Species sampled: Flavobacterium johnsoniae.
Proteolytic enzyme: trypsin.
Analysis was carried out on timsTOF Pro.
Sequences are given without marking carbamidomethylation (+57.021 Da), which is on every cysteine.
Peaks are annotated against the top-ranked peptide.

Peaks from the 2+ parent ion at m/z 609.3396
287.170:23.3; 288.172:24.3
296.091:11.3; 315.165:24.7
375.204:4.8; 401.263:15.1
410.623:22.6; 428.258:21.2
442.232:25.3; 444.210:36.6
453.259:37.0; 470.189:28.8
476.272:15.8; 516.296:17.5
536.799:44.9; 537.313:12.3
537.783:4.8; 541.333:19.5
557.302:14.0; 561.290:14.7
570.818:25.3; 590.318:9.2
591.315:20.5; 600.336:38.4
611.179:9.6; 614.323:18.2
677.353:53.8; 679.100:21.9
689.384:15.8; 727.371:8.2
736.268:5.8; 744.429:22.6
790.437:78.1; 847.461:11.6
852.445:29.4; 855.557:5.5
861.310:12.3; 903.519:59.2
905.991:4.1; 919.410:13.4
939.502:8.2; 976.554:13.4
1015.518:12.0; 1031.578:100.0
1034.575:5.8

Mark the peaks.
476.272 is y4; 590.318 is y5 +N; 677.353 is y6 +S; 790.437 is y7 +L; 903.519 is y8 +I; 1031.578 is y10 +GA; 516.296 is y10++; 315.165 is b4; 428.258 is b5 +I; 541.333 is b6 +L; 557.302 is y11-NH3++; 600.336 is p-H2O++; 444.210 is internal LSNE

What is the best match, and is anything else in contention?
SVGAILSNEISK
Assignment confidence: very high

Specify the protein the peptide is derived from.
Glutamate synthase [NADPH] large chain (SAMN05444388_106100, A0A1M5PZL2), residues 1279 to 1290; it is shared, with other genes numbering 1.